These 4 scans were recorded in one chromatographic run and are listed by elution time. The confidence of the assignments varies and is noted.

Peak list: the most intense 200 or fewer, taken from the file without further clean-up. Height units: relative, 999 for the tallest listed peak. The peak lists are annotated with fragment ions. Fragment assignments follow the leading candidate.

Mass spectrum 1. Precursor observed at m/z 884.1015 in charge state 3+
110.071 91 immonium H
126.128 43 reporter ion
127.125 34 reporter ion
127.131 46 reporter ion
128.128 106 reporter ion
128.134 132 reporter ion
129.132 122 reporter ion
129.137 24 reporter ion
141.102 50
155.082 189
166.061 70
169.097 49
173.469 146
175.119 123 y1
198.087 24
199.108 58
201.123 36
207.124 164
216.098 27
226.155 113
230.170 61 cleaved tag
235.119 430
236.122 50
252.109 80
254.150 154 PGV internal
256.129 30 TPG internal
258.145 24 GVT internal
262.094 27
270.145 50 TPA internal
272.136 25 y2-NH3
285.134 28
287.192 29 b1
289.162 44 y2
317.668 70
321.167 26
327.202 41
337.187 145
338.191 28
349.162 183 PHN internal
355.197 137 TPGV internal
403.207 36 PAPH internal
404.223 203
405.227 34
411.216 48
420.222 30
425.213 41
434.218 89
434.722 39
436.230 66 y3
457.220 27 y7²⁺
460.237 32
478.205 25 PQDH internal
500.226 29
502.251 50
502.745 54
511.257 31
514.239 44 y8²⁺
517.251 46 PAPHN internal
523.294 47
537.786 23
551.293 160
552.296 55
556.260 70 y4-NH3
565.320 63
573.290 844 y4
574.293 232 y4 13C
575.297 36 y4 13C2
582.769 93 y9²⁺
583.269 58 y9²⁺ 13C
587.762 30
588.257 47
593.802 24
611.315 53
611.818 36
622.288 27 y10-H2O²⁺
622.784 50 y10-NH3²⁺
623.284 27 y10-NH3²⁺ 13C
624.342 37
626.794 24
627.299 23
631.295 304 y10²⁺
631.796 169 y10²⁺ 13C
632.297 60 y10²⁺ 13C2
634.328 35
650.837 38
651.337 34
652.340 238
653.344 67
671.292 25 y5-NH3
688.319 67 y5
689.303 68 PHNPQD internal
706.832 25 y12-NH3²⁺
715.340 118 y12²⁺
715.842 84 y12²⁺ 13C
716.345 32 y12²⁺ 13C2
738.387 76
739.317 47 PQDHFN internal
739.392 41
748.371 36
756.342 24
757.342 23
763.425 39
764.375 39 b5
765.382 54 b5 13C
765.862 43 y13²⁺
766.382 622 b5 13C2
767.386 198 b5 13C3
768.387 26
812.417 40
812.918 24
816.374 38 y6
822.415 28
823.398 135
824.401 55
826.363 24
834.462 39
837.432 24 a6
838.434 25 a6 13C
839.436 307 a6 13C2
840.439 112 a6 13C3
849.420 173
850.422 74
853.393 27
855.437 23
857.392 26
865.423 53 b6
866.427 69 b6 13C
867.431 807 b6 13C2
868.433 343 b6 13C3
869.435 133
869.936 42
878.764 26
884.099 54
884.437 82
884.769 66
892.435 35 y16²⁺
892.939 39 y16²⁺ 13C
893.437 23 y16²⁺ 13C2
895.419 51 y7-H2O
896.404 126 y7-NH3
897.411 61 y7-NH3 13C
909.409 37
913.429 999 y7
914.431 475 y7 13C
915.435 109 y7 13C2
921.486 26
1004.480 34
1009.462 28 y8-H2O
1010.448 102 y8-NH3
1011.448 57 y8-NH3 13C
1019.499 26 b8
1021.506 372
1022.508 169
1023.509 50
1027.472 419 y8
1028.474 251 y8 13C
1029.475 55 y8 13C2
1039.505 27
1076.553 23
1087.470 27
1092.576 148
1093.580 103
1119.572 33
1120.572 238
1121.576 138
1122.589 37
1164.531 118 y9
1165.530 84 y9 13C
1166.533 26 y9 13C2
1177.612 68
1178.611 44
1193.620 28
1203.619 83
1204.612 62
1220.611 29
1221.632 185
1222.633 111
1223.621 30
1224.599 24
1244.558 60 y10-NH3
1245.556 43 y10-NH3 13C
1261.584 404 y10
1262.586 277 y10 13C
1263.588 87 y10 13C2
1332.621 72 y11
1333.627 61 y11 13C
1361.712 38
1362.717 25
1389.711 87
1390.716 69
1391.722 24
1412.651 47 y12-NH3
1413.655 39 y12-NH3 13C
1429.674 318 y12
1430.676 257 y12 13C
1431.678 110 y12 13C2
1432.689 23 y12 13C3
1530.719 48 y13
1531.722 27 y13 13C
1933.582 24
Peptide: (tmt)-GNFTN(deam)TPGVTPAPHNPQDHFNR selected as M+2
How sure: 45%
Next best: (tmt)-GN(deam)FTNTPGVTPAPHNPQDHFNR selected as M+2 [45%]

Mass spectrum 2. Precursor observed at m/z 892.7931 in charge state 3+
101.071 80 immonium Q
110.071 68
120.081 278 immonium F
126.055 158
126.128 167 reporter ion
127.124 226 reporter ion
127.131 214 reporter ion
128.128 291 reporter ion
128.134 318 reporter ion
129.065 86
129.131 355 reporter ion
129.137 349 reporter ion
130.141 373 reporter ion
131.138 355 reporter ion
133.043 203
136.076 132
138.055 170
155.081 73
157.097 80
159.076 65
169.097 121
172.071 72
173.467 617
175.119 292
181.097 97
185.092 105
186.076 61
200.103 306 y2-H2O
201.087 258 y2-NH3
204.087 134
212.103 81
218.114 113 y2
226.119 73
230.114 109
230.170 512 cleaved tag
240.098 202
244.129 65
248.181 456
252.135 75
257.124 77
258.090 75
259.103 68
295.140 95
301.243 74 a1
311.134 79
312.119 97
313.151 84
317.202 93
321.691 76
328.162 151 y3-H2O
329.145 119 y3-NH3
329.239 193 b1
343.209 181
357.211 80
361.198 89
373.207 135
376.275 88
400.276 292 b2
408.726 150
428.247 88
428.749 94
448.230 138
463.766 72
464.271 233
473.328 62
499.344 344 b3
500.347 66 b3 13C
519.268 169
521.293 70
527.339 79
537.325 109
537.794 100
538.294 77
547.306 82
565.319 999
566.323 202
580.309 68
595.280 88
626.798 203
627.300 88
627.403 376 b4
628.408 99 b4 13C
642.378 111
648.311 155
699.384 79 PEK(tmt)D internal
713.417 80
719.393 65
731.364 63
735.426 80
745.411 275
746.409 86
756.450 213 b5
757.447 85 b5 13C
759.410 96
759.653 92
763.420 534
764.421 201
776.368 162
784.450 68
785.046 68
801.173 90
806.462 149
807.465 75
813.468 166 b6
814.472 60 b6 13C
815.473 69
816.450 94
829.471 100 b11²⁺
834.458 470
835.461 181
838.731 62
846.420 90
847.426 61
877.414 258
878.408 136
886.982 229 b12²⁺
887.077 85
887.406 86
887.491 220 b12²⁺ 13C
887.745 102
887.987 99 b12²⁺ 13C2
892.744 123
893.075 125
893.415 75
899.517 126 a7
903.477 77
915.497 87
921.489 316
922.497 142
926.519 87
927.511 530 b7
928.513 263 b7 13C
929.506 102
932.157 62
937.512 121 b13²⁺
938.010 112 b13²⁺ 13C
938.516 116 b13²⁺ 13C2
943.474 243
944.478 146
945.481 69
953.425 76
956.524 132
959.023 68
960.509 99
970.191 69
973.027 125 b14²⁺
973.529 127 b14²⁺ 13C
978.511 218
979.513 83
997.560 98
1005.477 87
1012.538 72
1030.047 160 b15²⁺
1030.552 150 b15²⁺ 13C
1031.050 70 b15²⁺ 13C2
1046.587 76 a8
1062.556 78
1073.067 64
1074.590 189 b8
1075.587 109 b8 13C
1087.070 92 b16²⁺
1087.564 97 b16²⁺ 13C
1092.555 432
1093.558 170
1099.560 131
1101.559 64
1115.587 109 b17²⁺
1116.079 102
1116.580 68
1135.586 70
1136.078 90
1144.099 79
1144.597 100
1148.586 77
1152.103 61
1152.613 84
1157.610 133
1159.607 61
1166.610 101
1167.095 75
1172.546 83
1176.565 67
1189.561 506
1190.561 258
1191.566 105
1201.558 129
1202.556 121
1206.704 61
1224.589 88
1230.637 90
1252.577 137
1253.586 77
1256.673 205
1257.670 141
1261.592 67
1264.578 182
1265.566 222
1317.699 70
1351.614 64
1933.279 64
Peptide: (tmt)-VAVQEGNFPEK(tmt)DTANNGTQQA
How sure: 99%

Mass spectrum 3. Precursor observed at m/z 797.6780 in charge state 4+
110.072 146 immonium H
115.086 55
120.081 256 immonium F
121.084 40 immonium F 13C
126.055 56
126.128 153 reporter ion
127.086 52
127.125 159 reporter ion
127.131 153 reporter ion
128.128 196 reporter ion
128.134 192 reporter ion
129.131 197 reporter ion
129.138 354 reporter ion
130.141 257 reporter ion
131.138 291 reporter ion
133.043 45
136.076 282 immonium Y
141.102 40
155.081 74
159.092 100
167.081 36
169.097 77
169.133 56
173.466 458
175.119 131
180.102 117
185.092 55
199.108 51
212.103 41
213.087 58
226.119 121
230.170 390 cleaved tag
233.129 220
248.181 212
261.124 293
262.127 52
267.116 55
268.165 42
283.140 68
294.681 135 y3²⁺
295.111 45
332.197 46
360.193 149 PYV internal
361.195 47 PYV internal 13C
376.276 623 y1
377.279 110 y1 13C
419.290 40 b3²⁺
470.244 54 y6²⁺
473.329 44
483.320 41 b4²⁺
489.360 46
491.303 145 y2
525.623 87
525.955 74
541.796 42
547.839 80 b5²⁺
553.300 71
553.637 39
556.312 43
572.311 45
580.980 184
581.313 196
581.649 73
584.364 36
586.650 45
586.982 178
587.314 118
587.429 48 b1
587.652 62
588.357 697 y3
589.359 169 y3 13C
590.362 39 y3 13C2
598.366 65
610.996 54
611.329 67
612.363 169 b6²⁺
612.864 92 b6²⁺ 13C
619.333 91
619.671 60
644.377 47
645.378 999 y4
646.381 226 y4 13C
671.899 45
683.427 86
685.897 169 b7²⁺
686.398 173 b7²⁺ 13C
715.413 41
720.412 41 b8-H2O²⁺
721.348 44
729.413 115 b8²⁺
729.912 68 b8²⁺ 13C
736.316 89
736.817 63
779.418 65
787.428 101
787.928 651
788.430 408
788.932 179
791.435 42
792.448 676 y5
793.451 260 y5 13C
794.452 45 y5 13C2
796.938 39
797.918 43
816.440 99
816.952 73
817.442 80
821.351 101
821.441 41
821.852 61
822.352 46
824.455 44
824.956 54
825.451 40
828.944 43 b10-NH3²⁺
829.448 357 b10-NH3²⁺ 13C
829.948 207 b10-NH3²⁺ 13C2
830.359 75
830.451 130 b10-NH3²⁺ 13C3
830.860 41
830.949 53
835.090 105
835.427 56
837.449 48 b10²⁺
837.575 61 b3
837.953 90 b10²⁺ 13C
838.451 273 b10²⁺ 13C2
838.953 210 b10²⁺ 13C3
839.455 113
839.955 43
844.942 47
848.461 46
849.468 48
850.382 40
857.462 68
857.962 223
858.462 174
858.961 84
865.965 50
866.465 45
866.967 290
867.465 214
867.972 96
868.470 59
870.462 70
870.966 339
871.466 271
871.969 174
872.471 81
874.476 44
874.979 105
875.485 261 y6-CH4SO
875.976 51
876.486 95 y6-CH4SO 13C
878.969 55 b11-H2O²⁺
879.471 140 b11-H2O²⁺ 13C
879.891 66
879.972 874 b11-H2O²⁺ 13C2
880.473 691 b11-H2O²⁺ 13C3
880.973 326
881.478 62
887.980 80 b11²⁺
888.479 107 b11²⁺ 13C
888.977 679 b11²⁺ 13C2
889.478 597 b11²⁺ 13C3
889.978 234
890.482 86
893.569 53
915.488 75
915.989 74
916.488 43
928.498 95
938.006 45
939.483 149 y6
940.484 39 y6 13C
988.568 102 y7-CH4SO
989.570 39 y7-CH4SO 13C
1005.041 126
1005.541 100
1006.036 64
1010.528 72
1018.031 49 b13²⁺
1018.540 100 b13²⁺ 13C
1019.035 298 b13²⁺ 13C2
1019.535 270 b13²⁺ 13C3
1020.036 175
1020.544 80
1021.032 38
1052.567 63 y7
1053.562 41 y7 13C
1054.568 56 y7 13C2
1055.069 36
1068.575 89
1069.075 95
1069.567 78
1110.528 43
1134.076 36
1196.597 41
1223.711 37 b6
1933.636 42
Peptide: (tmt)-K(tmt)LHQEEFSN(deam)TTPYVIM(ox)FGPDK(tmt) selected as M+2
How sure: 90%

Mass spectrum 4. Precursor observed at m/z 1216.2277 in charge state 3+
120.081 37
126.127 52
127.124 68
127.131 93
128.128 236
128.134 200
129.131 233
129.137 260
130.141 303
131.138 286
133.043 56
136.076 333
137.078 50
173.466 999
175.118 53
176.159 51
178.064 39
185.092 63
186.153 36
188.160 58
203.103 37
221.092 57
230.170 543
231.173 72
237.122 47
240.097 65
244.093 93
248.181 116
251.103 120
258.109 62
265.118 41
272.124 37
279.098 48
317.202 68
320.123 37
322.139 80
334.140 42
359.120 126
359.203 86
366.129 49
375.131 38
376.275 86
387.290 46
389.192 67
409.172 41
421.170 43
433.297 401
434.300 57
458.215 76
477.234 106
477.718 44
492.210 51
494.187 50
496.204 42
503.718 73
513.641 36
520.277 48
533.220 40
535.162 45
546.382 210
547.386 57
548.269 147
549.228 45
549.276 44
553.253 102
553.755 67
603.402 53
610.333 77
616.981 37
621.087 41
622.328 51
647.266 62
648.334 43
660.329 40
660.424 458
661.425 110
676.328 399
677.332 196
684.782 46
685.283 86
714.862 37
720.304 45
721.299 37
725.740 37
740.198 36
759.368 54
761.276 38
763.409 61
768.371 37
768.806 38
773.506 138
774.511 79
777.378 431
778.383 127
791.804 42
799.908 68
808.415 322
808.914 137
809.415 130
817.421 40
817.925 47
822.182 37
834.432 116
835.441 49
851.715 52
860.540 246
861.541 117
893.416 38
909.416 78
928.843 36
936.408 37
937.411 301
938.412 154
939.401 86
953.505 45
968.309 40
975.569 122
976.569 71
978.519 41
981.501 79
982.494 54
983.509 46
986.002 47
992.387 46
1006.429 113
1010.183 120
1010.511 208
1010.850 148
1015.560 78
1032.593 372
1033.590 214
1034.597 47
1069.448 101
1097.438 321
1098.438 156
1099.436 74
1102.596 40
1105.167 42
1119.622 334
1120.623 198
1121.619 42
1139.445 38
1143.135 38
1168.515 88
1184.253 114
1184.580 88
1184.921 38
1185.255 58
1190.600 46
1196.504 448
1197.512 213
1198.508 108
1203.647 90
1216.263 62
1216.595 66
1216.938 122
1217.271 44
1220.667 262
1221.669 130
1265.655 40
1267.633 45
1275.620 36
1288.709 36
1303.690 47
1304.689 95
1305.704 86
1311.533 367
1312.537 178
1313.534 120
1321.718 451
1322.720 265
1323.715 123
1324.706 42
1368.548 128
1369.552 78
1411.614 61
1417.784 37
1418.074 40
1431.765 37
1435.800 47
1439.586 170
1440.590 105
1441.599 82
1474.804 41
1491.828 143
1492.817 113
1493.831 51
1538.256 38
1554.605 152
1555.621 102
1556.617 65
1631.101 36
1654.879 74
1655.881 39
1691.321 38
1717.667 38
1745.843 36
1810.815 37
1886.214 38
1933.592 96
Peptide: unidentified

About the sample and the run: The origin of the sample is Thermochaetoides thermophila. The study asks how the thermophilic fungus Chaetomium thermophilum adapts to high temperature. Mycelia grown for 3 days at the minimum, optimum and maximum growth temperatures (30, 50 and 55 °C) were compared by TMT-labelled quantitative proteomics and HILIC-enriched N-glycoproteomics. The protease here was trypsin. Which instrument and fragmentation? Q Exactive Plus and HCD.